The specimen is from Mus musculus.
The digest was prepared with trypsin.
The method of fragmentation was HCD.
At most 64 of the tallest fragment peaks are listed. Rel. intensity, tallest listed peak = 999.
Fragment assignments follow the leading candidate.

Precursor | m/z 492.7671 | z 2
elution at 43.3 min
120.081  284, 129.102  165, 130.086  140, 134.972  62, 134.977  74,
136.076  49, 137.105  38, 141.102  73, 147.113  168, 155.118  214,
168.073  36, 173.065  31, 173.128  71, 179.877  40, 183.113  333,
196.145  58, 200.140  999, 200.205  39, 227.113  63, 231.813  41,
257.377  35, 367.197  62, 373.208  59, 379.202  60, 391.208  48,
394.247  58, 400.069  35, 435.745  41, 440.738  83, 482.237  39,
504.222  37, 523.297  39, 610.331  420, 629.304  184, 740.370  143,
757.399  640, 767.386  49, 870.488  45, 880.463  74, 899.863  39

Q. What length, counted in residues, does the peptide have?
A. It contains 8 residues.

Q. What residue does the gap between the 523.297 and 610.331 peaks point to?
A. Between the peaks lies a gap of 87.034, matching serine (S), for which the residue mass is 87.032.

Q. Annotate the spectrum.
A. y_1 +K = 147.113, y_3 +YG = 367.197, y_4 +R = 523.297, y_5 +S = 610.331, y_6 +F = 757.399, y_6++ = 379.202, y_7 +L = 870.488, y_7++ = 435.745, y_1-H2O = 129.102, y_1-NH3 = 130.086, y_6-NH3 = 740.370, a_2 = 200.140, internal-FSR = 391.208, F immonium = 120.081, Y immonium = 136.076

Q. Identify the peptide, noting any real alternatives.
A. NLFSRYGK
Est. probability: 0.99

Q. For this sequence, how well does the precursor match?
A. The calculated m/z equals 492.7667; accordingly, the error equals +0.8 ppm.

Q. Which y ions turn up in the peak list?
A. y1, y3, y4, y5, y6 and y7.